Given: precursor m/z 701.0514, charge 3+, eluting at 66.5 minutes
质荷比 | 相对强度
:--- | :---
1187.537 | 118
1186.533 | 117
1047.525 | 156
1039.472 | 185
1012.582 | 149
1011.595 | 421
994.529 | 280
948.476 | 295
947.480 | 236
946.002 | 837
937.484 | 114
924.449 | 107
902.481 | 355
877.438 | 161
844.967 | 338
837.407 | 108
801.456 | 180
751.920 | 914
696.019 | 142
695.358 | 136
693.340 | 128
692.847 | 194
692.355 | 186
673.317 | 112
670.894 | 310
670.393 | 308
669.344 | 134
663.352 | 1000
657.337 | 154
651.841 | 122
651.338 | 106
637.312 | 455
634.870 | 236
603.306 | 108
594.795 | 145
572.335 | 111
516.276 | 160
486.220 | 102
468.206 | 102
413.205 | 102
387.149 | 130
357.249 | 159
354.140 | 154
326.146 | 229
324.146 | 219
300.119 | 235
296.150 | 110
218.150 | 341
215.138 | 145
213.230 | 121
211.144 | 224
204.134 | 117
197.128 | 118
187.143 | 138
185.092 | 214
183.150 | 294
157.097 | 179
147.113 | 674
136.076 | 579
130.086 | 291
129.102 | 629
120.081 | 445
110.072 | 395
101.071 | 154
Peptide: LPSN[Deamidated]SVYAGTVPSRVPASVAK
Probability: 99%
Elemental formula: C93H153N25O30; Theoretical neutral mass: 2100.1215 Da; Error: +5.2 ppm; Bonds covered: 12 of 20; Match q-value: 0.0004; Protein's organism: Mus musculus
Peak annotations: 663.352 is y20+++, 751.920 is y15++, 946.002 is y19++, 147.113 is y1, 129.102 is y1-H2O, 136.076 is immonium Y, 1011.595 is y10, 902.481 is y18++, 218.150 is y2, 844.967 is y17++, 670.894 is y14++ isotope, 670.393 is y14++, 183.150 is a2, 130.086 is y1-NH3, 994.529 is y20++, 634.870 is y13++, 300.119 is int. PSN[Deamidated], 211.144 is b2, 185.092 is int. PS, 801.456 is y16++, 157.097 is int. PS-CO, 387.149 is int. PSN[Deamidated]S, 197.128 is int. VP, 937.484 is y19-NH3++, 572.335 is y6, 413.205 is b4, 486.220 is int. PSN[Deamidated]SV

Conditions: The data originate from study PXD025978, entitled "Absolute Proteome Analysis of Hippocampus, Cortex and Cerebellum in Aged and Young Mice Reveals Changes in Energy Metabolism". Sample organism: Mus musculus. The sample: strain: C57BL/10J; extract: SDS lysate, MED FASP LysC and trypsin digest. The digesting enzyme was trypsin. The mass spectrometer used was Q Exactive HF, with HCD as the fragmentation method.